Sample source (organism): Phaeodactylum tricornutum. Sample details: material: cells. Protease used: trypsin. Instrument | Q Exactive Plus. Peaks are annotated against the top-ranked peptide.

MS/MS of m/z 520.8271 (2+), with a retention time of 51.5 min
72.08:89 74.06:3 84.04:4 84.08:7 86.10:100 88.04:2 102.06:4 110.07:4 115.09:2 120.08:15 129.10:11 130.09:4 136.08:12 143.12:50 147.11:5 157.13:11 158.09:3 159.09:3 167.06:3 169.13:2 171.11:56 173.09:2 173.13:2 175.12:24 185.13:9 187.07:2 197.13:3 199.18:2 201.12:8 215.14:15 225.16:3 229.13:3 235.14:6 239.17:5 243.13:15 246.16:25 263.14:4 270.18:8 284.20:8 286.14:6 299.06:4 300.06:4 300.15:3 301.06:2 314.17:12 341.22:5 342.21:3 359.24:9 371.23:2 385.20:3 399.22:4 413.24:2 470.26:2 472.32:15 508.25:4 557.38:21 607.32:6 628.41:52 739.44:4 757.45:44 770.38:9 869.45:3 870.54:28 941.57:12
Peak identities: 84.04 = immonium E-H2O, 84.08 = immonium K-NH3, 86.10 = immonium L/I, 102.06 = immonium E, 129.10 = y(1)-H2O, 130.09 = y(1)-NH3, 143.12 = a(1), 147.11 = y(1), 171.11 = b(1), 215.14 = int. LE-CO, 243.13 = int. LE, 284.20 = b(2), 371.23 = int. LEK, 413.24 = b(3), 628.41 = y(6), 739.44 = y(7)-H2O, 757.45 = y(7), 870.54 = y(8)
Top candidate: [Carbamidomethyl]-LLEKAKGPK (0.75)